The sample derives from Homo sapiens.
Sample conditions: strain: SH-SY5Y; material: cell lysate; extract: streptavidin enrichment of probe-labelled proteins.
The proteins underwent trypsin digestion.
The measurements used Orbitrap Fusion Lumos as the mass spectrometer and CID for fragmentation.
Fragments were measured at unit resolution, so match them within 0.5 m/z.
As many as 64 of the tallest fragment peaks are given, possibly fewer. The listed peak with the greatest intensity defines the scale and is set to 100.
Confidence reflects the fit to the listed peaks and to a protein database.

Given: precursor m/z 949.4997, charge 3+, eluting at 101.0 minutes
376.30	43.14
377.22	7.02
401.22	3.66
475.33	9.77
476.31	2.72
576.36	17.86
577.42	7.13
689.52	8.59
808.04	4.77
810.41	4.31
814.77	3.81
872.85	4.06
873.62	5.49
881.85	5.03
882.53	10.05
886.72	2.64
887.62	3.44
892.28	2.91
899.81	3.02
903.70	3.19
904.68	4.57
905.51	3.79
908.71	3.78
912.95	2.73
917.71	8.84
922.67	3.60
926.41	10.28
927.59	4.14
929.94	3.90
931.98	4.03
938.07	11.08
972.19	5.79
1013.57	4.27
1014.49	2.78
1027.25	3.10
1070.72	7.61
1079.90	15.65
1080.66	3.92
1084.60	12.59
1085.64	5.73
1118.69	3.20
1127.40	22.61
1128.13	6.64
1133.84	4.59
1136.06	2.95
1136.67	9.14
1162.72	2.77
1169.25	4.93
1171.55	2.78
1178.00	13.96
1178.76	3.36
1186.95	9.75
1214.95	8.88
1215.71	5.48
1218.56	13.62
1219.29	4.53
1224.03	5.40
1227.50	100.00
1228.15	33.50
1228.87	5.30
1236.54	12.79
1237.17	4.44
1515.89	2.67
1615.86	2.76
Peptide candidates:
* LSAEPVTDLSASDTQVAQENTLTVK[TMT6plex] (fairly confident, 90%)
Mods: a TMT 6/10/11-plex tag on K25 | Theoretical neutral mass: 2845.4760 Da | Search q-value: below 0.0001 | From protein: Nesprin-2 (SYNE2, Q8WXH0) | Observed mass: 2845.477 Da
Marked peaks:
y1+ +K[TMT6plex]	376.30
y2+ +V	475.33
y3+ +T	576.36
y4+ +L	689.52
y6+ +NT	904.68
y15++	917.71
b4+	401.22
b9+	926.41
b10+ +S	1013.57
b11+ +A	1084.60
b12+ +S	1171.55
b16++	808.04
b19++ +AQE	972.19
b21++ +NT	1079.90
b22++ +L	1136.06
b23++ +T	1186.95
b24++ +V	1236.54
y6-NH3+	887.62
b24-H2O++	1227.50
b23-H2O++ or b23-NH3++	1178.00
y21-H2O++ or y21-NH3++	1214.95
y1+ isotope	377.22
y2+ isotope	476.31
b9+ isotope	927.59
b10+ isotope	1014.49
b11+ isotope	1085.64